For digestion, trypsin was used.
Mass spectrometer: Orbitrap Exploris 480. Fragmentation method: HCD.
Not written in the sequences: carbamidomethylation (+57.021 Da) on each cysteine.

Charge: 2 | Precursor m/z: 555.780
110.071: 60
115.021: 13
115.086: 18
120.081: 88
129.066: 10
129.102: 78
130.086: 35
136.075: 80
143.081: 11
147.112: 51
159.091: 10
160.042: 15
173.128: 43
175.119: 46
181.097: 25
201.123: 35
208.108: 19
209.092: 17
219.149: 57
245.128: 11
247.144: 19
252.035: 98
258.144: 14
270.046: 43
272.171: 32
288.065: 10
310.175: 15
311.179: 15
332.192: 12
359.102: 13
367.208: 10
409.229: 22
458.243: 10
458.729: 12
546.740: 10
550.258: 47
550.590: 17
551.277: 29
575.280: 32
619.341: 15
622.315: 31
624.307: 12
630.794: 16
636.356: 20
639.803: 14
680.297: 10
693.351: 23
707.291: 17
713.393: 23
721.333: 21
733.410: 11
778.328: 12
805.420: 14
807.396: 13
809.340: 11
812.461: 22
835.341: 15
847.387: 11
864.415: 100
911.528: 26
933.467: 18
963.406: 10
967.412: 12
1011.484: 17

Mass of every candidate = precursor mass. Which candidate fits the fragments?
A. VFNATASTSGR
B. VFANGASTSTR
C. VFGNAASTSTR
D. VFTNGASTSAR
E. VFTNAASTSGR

(C)
Compare the matched b and y ions: 4 for A, 6 for B, 8 for C, 4 for D and 4 for E.

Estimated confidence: 0.99
Peak assignments: {"F immonium": 120.081, "y(1)": 175.119, "a(2)": 219.149, "b(2)": 247.144, "y(5)": 551.277, "y(6)": 622.315, "y(7)": 693.351, "y(8)": 807.396, "y(9)-NH3": 847.387, "y(9)": 864.415, "y(10)": 1011.484}